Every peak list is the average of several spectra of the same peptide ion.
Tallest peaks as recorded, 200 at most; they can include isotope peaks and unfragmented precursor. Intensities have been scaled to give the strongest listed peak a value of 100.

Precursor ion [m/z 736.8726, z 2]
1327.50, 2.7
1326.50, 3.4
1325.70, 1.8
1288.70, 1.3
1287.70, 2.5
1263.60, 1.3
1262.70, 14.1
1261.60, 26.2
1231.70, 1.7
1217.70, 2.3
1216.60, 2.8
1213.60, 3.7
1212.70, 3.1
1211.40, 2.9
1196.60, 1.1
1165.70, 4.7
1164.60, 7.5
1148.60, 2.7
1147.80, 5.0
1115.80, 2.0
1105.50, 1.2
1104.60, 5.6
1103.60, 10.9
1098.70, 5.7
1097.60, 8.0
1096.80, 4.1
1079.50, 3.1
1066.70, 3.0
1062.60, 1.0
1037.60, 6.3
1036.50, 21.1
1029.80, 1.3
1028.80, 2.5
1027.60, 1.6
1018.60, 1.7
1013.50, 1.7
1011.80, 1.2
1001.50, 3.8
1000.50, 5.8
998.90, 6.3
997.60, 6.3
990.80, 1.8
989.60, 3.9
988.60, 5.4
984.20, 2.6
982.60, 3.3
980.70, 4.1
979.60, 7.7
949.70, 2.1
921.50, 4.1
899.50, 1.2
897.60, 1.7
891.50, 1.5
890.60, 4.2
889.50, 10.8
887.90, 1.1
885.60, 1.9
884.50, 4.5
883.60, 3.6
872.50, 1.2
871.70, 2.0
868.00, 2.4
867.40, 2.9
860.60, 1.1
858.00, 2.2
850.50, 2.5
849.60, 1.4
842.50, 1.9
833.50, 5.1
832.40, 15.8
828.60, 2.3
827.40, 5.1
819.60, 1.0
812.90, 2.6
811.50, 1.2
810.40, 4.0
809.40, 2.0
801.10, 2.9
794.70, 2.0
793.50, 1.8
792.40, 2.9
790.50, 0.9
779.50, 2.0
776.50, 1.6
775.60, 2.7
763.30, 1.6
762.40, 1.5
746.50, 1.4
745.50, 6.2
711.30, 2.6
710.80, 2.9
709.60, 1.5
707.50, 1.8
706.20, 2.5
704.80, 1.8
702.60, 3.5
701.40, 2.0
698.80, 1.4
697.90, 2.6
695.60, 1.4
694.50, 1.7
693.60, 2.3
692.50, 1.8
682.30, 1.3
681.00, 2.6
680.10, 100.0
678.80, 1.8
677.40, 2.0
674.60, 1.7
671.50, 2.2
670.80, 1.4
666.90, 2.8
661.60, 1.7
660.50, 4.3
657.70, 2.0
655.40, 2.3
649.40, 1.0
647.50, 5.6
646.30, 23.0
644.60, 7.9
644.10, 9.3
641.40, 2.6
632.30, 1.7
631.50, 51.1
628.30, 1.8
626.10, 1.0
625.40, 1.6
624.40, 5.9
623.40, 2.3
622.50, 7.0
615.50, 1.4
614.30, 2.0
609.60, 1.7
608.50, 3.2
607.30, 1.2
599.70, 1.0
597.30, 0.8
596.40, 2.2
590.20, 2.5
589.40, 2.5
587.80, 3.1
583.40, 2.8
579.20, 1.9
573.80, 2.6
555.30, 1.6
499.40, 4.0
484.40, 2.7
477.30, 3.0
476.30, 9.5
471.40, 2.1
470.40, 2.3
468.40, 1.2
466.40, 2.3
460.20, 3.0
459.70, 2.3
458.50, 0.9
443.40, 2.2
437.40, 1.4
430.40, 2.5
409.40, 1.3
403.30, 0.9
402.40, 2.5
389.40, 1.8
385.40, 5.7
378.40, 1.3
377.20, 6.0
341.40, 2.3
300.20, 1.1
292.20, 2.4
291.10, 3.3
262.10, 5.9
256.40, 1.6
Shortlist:
1) NPPQGFSVGLVDDK | 99%
Modifications: none | Bonds covered: 12 of 13 | Protein: Ubiquitin-conjugating enzyme E2 15 (ubc15, Q9Y818) | Position in protein: 20-33 | Species: Schizosaccharomyces pombe | Stretches of unproven order: G5-F6
Peak annotations: 262.10 = y2, 291.10 = b3-H2O, 377.20 = y3, 378.40 = y3 iso1, 476.30 = y4 or b5-H2O, 589.40 = y5, 624.40 = b6-NH3, 625.40 = b6-NH3 iso1, 631.50 = y12^2, 641.40 = b6, 646.30 = y6, 680.10 = y13^2, 711.30 = b7-NH3, 745.50 = y7, 746.50 = y7 iso1, 809.40 = b8-H2O, 810.40 = b8-NH3, 811.50 = b8-NH3 iso1, 827.40 = b8, 828.60 = b8 iso1, 832.40 = y8, 833.50 = y8 iso1, 867.40 = b9-NH3, 884.50 = b9, 885.60 = b9 iso1, 997.60 = b10, 1036.50 = y10, 1037.60 = y10 iso1, 1164.60 = y11, 1165.70 = y11 iso1, 1261.60 = y12, 1262.70 = y12 iso1, 1326.50 = b13, 1327.50 = b13 iso1

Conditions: In terms of species, the sample is from Schizosaccharomyces pombe. Fragmentation used: CID. Fragment tolerance: 0.5 m/z.